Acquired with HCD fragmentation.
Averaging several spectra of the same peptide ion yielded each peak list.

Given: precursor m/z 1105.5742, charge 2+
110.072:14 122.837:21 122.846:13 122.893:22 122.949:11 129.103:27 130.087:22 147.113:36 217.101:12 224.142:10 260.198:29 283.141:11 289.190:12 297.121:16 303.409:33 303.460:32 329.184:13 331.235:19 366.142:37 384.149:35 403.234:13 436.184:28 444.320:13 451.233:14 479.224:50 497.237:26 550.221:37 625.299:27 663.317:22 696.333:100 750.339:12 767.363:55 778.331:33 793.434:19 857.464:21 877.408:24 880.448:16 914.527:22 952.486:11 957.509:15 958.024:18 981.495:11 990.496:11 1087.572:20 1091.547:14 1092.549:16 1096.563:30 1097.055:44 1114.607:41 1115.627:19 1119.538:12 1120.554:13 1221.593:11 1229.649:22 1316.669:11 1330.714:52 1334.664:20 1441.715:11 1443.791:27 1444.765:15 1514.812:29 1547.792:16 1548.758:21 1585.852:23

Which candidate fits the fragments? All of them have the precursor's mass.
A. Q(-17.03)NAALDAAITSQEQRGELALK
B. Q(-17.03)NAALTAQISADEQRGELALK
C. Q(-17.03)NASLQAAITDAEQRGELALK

C, that is, Q(-17.03)NASLQAAITDAEQRGELALK.

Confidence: secure, 99%
Fragment assignments: {"147.113": "y1", "260.198": "y2", "331.235": "y3", "444.320": "y4", "914.527": "y8", "1114.607": "y10", "1229.649": "y11", "1330.714": "y12", "1443.791": "y13", "1514.812": "y14", "1585.852": "y15", "793.434": "y15^2+", "857.464": "y16^2+", "957.509": "y18^2+", "297.121": "b3", "384.149": "b4", "497.237": "b5", "625.299": "b6", "696.333": "b7", "767.363": "b8", "880.448": "b9", "981.495": "b10", "1096.563": "b11", "129.103": "y1-H2O", "130.087": "y1-NH3", "366.142": "b4-H2O", "479.224": "b5-H2O", "750.339": "b8-NH3", "1097.055": "prec-NH3^2+", "329.184": "SLQ internal", "958.024": "y18^2+ isotope", "1115.627": "y10 isotope"}